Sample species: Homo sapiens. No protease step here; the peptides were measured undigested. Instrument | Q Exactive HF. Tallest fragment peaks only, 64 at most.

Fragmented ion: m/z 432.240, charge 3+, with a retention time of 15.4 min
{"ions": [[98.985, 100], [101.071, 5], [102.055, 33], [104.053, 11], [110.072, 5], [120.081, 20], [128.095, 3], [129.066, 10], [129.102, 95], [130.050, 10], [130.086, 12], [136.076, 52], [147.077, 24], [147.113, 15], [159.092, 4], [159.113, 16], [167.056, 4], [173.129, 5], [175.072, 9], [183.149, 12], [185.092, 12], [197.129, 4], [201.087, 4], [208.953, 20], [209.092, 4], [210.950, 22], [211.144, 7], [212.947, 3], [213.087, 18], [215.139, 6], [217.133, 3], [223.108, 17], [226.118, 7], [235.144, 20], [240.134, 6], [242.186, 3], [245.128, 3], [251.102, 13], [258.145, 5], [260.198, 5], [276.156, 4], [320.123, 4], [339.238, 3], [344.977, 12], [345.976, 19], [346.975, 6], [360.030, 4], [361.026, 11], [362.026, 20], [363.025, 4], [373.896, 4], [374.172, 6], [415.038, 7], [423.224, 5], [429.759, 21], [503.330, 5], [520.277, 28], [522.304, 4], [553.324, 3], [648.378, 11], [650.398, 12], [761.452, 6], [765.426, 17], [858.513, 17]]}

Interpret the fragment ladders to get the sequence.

The precursor m/z of 432.240 at charge 3+ translates to a neutral mass of 1293.698 Da.

y series, read from the C-terminus, beginning at water plus a proton (19.018):
y1 147.113: +128.095 = K
y2 276.156: +129.043 = E
y3 423.224: +147.068 = F
y4 520.277: +97.053 = P
y5 648.378: +128.101 = K
y6 761.452: +113.074 = L/I
y7 858.513: +97.061 = P
Gap between the last y ion and the whole peptide (MH+): 436.19 = residues not identified by this step

So far the sequence reads <gap 436.19>PLKPFEK, with masses in place of the unread parts. L = Leu or Ile.

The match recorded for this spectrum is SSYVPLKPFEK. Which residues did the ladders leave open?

SSYV accounts for the 436.19 gap (calc. 436.196).
The peptide's calculated mass is 1293.697 Da.

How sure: near certain
Fragment ions:
mz,ion
102.055,Imm-E
120.081,Imm-F
129.102,y1-H2O+
130.086,y1-NH3+
136.076,Imm-Y
147.077,a2+
147.113,y1+
175.072,b2+
258.145,y2-H2O+
276.156,y2+
320.123,b3-H2O+
339.238,int. PLK
374.172,int. PFE
423.224,y3+
429.759,y7++
520.277,y4+
648.378,y5+
761.452,y6+
858.513,y7+